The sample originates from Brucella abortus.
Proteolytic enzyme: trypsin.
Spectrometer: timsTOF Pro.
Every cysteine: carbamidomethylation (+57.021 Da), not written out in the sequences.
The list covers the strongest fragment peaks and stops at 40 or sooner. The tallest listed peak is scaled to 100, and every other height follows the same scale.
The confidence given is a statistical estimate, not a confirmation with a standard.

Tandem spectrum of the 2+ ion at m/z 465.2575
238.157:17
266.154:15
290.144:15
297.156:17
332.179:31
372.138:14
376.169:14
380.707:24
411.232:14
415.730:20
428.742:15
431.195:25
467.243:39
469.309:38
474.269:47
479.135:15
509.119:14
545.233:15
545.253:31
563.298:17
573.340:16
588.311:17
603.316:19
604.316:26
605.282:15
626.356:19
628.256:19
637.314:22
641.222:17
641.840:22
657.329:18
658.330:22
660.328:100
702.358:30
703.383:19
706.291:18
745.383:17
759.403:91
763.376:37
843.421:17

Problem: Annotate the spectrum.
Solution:
y4	474.27
y5	603.32
y6	660.33
y7	759.40
b7	626.36

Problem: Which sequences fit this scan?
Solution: GLVGEAVER
Probability: 99%